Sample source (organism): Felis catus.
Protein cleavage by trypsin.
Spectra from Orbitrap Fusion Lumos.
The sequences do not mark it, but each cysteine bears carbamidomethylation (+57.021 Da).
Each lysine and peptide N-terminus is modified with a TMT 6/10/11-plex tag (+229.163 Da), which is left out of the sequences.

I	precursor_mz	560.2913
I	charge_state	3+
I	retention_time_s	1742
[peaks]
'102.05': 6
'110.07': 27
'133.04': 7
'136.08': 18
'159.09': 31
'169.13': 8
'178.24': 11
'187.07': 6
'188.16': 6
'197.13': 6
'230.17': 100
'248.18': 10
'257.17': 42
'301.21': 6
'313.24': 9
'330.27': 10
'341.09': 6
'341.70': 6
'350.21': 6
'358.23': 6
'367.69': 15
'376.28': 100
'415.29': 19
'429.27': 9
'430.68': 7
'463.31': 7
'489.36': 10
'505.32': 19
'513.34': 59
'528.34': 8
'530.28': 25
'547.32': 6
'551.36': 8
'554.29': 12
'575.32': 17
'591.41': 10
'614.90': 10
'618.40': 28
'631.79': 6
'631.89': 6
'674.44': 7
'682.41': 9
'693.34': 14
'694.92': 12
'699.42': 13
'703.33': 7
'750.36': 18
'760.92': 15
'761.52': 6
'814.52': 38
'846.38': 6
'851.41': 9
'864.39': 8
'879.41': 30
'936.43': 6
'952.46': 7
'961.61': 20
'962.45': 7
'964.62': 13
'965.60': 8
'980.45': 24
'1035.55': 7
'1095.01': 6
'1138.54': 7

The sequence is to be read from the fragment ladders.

Neutral precursor mass: 1677.852 Da, from m/z 560.2913 at charge 3+.

y ions, from the C-terminus, starting at water plus a proton (19.018):
y1 376.28: +357.26 = K(+229.16)
y2 513.34: +137.06 = H
y3 699.42: +186.08 = W
The last y ion falls 979.44 short of MH+, which corresponds to a stretch of undetermined residues

From a start of one proton (1.007), the b ions read from the N-terminal end:
b? 530.28: +529.27 = a gap that could be H + Y, or N + W, after taking off the terminal +229.16
b? 693.34: +163.06 = Y
b? 750.36: +57.02 = G
b? 879.41: +129.05 = E
b? 980.45: +101.04 = T
Beyond the last b ion, up to the whole peptide (MH+, less water): 680.40 = a stretch of undetermined residues

Result: [529.27]YGETWHK, incomplete where a mass is shown.

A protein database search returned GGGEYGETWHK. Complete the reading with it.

Gap 529.27 -> (tmt)-GGGE (529.270)
The whole peptide comes to 1677.852 Da, against 1677.852 measured.

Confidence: 0.99
Labelled peaks: E immonium 102.05; H immonium 110.07; Y immonium 136.08; W immonium 159.09; int. GE 187.07; tag ion 230.17; y2++ 257.17; y3-NH3++ 341.70; y3++ 350.21; y1 376.28; y2 513.34; b4 530.28; prec-H2O+++ 554.29; b5 693.34; y3 699.42; b6 750.36; a7 851.41; b7 879.41; a8 952.46; b8-H2O 962.45; b8 980.45